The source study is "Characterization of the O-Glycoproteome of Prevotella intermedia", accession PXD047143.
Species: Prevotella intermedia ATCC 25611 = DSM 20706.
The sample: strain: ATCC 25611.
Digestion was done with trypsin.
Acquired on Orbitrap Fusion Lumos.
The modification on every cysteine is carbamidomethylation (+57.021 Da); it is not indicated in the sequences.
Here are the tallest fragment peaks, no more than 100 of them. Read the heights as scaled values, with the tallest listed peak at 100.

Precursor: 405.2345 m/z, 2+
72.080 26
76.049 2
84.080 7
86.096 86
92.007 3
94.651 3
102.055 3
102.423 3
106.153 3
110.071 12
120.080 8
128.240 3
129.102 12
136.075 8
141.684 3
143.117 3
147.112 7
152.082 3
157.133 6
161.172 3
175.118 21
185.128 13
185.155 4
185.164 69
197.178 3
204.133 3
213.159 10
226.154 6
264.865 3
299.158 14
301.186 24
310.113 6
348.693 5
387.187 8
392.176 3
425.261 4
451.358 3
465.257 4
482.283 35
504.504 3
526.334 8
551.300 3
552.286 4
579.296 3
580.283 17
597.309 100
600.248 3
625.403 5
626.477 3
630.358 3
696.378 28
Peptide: LVDGHLR
Confidence: 50%
Could also be: IVDGHLR - 50%
Leucine and isoleucine cannot be told apart here.
Identified fragments for the leading candidate: y1 at 175.12; y3 at 425.26; y4 at 482.28; y5 at 597.31; y5²⁺ at 299.16; y6 at 696.38; y6²⁺ at 348.69; b2 at 213.16; y4-NH3 at 465.26; y5-H2O at 579.30; y5-NH3 at 580.28; a2 at 185.16; int. DGH at 310.11; immonium V at 72.08; immonium L/I at 86.10; immonium H at 110.07